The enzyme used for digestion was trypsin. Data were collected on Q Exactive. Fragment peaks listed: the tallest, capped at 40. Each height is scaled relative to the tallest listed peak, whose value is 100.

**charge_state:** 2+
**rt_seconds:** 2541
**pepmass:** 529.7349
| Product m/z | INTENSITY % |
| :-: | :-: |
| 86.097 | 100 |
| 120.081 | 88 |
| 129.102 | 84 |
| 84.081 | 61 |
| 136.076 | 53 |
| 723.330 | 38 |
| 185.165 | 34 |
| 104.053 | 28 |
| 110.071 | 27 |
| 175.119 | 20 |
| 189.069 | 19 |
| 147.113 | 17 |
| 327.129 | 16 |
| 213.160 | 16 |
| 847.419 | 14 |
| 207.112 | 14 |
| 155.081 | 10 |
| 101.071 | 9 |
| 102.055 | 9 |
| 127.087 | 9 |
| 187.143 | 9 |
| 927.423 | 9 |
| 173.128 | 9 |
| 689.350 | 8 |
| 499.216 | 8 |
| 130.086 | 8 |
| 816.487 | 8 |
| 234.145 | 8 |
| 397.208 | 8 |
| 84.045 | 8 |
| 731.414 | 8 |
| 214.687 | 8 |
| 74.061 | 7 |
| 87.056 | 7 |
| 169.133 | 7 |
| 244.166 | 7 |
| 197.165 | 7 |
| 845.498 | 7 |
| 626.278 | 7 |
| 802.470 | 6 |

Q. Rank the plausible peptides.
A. MGFPNDYSK [confident, 99%]

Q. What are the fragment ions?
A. imm(K-NH3) at 84.081, imm(N) at 87.056, imm(M) at 104.053, imm(F) at 120.081, y1-H2O at 129.102, y1-NH3 at 130.086, imm(Y) at 136.076, y1 at 147.113, b2 at 189.069, y2 at 234.145, internal PND at 327.129, y3 at 397.208, y5 at 626.278, y6 at 723.330, y8 at 927.423

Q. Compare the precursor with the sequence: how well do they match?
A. Theoretical m/z 529.7342; mass error +1.3 ppm.